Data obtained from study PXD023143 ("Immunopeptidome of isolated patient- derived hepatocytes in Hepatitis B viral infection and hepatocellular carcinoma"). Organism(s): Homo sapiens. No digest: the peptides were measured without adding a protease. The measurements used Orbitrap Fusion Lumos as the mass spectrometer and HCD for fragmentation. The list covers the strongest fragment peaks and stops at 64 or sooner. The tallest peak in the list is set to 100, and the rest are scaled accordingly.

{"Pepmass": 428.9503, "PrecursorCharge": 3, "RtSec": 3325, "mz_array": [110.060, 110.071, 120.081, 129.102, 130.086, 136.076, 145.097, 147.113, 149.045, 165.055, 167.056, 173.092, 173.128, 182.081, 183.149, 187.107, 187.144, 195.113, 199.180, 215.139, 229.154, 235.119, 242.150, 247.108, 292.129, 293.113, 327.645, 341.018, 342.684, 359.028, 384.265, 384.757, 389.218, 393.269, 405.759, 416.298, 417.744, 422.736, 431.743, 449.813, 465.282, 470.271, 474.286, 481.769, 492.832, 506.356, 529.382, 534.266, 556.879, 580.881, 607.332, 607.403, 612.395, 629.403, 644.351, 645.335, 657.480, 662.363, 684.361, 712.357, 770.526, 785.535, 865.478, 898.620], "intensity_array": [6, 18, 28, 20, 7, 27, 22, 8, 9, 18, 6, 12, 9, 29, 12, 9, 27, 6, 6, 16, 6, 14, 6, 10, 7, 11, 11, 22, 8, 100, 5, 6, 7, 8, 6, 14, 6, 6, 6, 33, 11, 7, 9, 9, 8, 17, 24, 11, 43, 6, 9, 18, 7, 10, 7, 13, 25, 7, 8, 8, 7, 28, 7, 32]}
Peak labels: 556.88: y9^2+ | 449.81: y7^2+ | 898.62: y7 | 785.54: y6 | 657.48: y5 | 529.38: y4 | 145.10: a2 | 129.10: y1-18 | 607.40: y10^2+ | 506.36: y8^2+ | 416.30: y3 | 173.09: b2 | 393.27: y6^2+ | 147.11: y1 | 130.09: y1-17 | 384.76: y6-17^2+
Peptide: ATTILQKIIRK, 0.99
Mods: none
Elemental formula: C58H109N17O15
Intensity explained: 35%
Protein's organism: Homo sapiens
Measured neutral mass: 1283.829 Da
Stretches of unproven order: I9-R10